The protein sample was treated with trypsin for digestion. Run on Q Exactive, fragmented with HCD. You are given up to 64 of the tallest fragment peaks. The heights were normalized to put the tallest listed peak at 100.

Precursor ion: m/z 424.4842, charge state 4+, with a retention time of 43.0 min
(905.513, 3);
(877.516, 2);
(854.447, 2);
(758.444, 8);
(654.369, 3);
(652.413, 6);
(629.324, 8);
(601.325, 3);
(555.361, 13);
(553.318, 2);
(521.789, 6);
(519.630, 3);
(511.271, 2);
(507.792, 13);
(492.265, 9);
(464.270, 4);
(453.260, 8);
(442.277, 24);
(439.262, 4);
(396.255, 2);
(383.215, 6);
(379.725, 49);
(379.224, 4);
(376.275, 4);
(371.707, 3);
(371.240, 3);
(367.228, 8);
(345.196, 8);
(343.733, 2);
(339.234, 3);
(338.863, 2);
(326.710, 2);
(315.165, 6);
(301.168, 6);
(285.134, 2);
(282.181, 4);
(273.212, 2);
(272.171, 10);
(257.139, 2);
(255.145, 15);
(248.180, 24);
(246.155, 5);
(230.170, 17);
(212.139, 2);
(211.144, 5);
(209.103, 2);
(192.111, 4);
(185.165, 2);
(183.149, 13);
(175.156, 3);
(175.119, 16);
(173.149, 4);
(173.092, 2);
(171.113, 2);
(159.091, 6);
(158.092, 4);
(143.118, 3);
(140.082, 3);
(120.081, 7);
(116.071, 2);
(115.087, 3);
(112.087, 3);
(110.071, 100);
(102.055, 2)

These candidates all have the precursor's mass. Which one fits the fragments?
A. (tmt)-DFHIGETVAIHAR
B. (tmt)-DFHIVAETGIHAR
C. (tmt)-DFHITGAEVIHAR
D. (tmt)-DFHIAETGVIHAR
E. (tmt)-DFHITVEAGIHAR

Chosen: B ((tmt)-DFHIVAETGIHAR).

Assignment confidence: confident, 99%
Annotated peaks:
y1 175.119
y2 246.155
y3 383.215
y3^2 192.111
y5 553.318
y6 654.369
y8 854.447
b1 345.196
b2 492.265
b3 629.324
b3^2 315.165
b4^2 371.707
y1-NH3 158.092
a2 464.270
a3 601.325
imm(E) 102.055
imm(H) 110.071
imm(R-NH3) 112.087
imm(F) 120.081
whole tag 230.170